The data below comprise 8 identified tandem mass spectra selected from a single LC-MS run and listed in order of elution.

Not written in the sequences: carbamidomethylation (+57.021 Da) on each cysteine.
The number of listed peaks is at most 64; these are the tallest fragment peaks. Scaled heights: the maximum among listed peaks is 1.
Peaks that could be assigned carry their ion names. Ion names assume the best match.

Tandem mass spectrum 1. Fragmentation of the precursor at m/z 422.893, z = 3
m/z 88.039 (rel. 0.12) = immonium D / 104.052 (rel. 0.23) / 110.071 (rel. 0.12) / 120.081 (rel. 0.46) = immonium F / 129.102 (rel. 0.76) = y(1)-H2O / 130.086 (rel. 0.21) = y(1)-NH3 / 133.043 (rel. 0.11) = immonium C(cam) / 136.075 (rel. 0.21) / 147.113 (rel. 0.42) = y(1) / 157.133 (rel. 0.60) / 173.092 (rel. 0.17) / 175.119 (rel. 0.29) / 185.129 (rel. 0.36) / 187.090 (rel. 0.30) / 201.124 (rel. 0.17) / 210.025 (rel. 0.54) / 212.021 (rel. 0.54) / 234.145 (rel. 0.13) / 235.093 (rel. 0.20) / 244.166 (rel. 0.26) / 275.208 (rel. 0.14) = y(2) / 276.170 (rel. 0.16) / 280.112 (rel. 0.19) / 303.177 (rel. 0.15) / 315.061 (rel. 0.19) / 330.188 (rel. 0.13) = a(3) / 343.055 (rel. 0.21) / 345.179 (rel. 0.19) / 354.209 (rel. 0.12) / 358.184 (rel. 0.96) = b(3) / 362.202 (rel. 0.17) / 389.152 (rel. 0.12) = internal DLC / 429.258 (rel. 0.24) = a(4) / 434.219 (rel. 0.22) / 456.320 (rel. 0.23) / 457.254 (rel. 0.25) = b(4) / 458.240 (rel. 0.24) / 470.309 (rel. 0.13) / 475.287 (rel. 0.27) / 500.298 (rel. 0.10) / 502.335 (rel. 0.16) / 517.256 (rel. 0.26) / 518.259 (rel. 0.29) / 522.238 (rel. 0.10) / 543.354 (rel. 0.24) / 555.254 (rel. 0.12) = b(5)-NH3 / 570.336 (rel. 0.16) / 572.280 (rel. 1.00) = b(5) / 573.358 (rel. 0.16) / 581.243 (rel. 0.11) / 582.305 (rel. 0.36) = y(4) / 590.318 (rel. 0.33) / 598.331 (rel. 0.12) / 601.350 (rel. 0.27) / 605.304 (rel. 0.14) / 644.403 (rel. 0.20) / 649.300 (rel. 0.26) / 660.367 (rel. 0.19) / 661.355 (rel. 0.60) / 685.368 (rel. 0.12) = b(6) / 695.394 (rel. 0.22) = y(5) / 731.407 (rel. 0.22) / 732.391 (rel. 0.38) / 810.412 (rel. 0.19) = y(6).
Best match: RSNVDLCFKK [firm]
From protein: Thioredoxin, putative (TGME49_209950, A0A125YN61); Location: 282-291; Protein's organism: Toxoplasma gondii

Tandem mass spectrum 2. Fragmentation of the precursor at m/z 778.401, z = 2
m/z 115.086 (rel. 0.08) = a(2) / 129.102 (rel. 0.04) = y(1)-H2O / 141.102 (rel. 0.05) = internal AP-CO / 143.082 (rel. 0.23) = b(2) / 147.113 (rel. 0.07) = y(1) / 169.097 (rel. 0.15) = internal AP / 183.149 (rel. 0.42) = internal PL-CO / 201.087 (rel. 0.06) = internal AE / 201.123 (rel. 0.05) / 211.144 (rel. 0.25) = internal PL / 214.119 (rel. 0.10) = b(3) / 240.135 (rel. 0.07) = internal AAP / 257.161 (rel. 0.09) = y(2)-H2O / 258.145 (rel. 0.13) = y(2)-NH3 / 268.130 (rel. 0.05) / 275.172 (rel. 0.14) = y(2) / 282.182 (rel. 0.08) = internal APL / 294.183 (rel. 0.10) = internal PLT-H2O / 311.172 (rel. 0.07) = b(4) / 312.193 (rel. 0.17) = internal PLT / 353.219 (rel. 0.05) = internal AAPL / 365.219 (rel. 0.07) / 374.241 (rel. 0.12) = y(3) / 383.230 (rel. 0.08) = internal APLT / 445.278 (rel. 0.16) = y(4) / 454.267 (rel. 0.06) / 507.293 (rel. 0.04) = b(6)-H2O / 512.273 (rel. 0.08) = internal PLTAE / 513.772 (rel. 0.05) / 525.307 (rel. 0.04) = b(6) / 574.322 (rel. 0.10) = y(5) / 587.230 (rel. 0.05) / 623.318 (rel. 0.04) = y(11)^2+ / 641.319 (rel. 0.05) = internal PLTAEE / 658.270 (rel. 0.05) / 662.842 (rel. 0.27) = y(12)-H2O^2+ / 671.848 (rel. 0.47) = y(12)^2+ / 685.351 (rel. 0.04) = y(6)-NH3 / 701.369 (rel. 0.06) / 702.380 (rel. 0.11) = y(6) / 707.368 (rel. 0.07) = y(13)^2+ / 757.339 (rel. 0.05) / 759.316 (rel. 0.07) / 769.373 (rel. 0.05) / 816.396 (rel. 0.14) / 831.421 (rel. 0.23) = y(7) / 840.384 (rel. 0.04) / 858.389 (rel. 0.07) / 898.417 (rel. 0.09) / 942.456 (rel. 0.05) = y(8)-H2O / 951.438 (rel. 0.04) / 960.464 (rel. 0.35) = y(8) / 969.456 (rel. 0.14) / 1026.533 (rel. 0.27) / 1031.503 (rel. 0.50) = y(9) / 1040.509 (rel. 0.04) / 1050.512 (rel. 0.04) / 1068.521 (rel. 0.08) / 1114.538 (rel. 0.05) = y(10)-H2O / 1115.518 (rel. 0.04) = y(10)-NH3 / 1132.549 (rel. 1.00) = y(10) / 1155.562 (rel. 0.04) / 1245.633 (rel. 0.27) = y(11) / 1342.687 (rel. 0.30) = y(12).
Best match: AAAPLTAEEQEAVQK [firm]
From protein: Heat shock protein 90, putative (TGME49_244560, A0A125YHZ8); Location: 69-83; Protein's organism: Toxoplasma gondii

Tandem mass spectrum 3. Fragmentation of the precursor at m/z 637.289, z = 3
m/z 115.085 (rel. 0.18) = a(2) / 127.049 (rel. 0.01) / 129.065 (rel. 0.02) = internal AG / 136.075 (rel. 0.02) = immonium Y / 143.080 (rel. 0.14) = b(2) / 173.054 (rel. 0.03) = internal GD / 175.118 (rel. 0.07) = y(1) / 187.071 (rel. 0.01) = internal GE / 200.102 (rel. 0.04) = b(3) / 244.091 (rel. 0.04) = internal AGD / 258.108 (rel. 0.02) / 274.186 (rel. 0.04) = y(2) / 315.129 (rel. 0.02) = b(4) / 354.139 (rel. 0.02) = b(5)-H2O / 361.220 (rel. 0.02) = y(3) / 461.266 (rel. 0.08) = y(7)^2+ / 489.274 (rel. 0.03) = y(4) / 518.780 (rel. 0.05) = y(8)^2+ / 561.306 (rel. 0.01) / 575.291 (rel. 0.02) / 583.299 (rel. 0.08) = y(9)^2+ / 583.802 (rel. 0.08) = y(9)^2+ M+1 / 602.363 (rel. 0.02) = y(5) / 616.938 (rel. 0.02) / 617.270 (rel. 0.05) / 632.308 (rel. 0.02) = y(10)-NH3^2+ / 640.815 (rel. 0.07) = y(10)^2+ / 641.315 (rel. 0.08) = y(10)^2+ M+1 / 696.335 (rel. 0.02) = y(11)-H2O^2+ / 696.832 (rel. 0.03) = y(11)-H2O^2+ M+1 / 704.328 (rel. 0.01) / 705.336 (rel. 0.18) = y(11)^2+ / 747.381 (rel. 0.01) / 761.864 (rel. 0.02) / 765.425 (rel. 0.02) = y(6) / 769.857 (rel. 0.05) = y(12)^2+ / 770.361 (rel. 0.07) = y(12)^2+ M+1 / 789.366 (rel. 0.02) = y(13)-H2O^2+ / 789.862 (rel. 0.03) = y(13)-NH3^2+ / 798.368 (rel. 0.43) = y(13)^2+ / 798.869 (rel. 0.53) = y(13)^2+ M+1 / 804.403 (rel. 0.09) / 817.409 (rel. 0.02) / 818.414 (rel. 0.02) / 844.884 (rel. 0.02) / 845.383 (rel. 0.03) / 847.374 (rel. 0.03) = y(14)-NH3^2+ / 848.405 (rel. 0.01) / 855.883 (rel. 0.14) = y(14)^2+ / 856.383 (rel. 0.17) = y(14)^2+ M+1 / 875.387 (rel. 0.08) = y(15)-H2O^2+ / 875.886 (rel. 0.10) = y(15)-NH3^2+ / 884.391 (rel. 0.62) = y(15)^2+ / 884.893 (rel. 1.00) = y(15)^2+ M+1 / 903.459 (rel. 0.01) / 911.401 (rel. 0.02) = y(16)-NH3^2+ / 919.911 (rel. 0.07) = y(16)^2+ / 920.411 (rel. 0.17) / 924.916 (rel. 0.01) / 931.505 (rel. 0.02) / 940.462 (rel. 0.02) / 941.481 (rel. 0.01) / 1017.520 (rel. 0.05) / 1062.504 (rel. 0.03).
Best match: AAGDGEEDEDRYLQSVR [firm]

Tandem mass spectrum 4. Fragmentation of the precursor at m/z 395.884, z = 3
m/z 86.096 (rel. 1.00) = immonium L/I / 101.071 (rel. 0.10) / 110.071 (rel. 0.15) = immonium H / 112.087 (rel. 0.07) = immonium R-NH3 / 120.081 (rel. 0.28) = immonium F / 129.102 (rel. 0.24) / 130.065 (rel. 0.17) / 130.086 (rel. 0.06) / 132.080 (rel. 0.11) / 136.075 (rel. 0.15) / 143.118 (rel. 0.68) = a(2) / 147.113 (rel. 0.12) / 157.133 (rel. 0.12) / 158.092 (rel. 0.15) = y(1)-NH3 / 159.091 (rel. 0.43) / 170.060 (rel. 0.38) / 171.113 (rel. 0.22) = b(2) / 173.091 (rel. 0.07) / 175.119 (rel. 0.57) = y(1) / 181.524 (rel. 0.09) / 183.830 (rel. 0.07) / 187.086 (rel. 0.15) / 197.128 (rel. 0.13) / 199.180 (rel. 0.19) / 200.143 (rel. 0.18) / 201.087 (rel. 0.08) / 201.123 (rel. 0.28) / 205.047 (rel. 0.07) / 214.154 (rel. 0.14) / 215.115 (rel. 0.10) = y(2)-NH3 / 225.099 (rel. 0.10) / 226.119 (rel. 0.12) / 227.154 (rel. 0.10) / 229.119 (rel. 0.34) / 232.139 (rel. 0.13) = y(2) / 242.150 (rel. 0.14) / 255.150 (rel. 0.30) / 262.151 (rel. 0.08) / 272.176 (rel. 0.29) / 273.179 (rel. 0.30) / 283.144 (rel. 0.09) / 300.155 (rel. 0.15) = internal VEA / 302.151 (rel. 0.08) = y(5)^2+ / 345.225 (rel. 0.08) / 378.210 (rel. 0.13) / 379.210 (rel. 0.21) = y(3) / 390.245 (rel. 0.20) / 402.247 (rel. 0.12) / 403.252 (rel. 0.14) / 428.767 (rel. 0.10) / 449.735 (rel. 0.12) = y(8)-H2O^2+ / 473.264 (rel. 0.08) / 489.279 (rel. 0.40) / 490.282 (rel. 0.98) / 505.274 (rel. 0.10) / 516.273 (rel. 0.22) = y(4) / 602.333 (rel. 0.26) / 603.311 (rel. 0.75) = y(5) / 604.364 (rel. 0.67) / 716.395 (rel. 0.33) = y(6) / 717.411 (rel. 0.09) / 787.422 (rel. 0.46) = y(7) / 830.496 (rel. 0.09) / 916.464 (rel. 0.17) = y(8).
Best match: AVVEAISHFGR [firm]
From protein: NAD(P) transhydrogenase, mitochondrial (TGME49_301210, A0A125YHU1); Location: 817-827; Protein's organism: Toxoplasma gondii

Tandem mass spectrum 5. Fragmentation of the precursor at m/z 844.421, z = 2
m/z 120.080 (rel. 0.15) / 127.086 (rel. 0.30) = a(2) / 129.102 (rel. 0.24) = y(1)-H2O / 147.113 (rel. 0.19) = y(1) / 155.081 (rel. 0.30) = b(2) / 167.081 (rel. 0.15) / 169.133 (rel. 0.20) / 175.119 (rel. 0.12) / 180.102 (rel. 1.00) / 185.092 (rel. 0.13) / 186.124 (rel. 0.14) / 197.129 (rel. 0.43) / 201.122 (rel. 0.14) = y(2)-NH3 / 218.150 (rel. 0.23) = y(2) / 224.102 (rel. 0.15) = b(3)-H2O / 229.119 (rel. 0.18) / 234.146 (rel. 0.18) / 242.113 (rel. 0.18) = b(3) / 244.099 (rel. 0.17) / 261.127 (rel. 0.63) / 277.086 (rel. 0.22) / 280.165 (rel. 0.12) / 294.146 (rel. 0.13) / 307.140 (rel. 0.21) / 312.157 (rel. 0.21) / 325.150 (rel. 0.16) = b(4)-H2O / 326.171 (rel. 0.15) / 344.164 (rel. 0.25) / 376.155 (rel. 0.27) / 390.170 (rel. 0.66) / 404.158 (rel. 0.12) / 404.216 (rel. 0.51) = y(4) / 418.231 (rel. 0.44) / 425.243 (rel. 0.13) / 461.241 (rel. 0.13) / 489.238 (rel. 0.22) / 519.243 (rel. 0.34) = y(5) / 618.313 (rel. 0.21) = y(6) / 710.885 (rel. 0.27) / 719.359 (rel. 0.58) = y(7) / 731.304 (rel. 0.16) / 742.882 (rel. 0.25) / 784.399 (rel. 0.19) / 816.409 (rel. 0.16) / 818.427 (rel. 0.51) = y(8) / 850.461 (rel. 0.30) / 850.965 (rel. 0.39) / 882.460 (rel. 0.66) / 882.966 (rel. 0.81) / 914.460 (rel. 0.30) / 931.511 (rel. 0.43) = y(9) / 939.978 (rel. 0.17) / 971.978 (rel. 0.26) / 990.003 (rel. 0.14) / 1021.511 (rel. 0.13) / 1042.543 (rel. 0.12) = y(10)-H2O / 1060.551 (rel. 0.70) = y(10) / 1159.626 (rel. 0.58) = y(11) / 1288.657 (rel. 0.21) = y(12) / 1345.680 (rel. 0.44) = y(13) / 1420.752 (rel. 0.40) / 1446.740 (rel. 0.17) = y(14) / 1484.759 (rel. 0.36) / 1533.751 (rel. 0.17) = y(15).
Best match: GPSTGEVEIVTVDGEAK [firm]
From protein: Cysteine repeat modular protein B (TGRH88_015880, A0A7J6KC99); Location: 4697-4713; Protein's organism: Toxoplasma gondii

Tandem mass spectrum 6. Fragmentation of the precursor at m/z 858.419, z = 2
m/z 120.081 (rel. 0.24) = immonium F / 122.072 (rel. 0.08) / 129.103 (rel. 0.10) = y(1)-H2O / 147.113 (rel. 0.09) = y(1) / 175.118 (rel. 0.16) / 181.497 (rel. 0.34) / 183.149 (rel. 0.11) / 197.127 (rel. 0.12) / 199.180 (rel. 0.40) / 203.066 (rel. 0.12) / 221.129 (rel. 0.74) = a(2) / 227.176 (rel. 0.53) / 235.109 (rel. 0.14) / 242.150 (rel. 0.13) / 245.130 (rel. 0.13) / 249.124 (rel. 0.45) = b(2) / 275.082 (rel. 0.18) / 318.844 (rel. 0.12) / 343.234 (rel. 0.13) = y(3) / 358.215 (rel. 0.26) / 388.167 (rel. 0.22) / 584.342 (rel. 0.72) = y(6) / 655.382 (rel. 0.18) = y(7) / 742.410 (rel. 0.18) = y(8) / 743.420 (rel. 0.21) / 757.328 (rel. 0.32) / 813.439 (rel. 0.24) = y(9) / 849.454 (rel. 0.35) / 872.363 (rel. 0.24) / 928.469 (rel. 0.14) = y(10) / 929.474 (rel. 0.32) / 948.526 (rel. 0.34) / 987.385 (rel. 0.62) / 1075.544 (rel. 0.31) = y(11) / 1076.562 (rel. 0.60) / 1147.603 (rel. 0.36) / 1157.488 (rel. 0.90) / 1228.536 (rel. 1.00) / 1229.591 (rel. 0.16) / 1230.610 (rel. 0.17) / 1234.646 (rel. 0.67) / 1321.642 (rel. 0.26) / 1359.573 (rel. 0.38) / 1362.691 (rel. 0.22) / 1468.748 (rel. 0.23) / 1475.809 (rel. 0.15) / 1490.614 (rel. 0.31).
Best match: TFFSSAFDASAPSGPVK [firm]
From protein: Uncharacterized protein (TGME49_235420, S8GE84); Location: 2099-2115; Protein's organism: Toxoplasma gondii

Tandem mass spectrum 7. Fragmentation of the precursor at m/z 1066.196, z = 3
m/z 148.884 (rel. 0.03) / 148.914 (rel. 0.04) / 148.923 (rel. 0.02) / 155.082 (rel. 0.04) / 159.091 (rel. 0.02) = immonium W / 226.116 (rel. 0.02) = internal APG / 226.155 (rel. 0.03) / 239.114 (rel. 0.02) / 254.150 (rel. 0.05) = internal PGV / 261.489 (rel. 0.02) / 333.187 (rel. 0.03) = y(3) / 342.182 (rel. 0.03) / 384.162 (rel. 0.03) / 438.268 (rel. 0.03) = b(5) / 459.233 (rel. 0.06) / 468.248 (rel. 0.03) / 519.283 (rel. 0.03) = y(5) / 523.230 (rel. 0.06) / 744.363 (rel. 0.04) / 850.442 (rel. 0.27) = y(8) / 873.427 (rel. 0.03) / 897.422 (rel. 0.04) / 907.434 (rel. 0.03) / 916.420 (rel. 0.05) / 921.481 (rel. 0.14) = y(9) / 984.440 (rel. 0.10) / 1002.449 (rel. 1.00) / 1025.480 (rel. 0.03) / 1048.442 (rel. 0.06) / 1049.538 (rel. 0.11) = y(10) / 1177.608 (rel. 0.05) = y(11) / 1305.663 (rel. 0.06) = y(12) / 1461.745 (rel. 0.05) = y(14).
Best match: IAPGVPTEGVCPQGVSWGVQQQAPAYSVASR [good]
From protein: Uncharacterized protein (TGME49_225870, S8G5V4); Location: 1152-1182; Protein's organism: Toxoplasma gondii

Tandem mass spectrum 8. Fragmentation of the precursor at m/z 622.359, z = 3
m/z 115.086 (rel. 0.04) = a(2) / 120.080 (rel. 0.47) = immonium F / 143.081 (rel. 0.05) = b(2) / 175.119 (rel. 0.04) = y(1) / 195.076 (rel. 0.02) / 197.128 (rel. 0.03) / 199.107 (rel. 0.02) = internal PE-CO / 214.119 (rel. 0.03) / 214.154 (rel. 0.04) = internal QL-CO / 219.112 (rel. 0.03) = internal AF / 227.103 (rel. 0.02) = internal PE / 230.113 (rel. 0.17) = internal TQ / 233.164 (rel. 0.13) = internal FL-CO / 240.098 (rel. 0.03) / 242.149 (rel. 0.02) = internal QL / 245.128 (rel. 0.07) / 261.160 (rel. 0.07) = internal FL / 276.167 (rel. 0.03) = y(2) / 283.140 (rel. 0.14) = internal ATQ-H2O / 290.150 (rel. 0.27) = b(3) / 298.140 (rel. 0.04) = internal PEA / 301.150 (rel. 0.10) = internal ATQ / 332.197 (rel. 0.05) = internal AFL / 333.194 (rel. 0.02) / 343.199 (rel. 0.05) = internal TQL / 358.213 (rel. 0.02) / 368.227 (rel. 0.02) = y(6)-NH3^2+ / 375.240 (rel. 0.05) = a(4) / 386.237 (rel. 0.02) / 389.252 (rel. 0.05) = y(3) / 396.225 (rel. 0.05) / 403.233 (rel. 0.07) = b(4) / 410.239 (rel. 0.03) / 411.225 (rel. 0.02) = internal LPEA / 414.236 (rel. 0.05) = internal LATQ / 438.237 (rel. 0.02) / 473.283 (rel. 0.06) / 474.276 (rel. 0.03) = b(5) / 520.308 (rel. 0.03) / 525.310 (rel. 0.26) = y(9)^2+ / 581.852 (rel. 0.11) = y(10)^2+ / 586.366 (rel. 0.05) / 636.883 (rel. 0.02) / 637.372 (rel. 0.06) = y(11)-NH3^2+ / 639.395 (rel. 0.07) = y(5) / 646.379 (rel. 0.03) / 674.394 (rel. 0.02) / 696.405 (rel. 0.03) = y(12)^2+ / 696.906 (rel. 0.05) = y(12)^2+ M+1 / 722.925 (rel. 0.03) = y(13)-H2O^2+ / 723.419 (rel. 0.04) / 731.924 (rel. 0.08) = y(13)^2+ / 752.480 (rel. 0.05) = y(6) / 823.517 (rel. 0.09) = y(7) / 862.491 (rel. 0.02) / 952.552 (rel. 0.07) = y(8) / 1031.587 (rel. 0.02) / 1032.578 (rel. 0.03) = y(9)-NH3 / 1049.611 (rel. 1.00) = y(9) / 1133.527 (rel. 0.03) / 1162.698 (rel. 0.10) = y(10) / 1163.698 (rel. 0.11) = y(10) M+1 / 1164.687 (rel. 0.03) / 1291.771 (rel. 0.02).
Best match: AAFLATQLPEALLHLTR [firm]
From protein: Uncharacterized protein (TGME49_268260, S8F0U0); Location: 492-508; Protein's organism: Toxoplasma gondii

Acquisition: Source species: Toxoplasma gondii ME49. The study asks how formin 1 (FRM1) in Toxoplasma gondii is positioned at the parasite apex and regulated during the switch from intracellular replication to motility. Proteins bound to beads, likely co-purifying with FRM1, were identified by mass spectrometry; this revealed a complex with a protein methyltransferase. Conditions of this sample: strain: ME49; extract: in-gel tryptic digest. Protease: trypsin. Measured on Orbitrap Eclipse.